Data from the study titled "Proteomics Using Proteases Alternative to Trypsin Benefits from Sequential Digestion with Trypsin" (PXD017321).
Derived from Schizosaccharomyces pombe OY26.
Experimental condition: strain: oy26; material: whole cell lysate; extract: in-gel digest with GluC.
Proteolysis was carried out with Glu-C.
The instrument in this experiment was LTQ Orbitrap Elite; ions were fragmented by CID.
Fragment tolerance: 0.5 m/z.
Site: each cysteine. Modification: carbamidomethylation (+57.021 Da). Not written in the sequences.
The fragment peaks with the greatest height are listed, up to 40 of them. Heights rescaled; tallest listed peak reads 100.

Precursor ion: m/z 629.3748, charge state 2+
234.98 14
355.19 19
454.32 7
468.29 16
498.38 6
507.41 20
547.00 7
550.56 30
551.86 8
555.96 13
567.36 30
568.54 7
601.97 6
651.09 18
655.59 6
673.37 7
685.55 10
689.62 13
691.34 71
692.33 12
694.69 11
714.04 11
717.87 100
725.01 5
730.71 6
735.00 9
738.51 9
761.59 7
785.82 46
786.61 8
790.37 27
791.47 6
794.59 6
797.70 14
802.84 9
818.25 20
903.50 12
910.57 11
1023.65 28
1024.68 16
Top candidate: IIQLVGKSALSE
Confidence: near certain, 99%
Chemical formula: C56H100N14O18
Precursor mass error: +0.8 ppm
Matched intensity: 45%
Cleavages seen: 6 of 11
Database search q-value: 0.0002
Organism: Schizosaccharomyces pombe
Precursor neutral mass: 1256.735 Da
Residues the ladder does not order: I1-Q3, G6-A9
Labelled peaks: y7 = 691.34, b5 = 567.36, b10 = 1023.65, y8 = 790.37, y10-18^2+ = 507.41, b3 = 355.19, b10 iso1 = 1024.68, b4 = 468.29, y2 = 234.98, b11^2+ = 555.96, y7 iso1 = 692.33, y9 = 903.50, b9 = 910.57, y7-18 = 673.37, b5 iso1 = 568.54, y8 iso1 = 791.47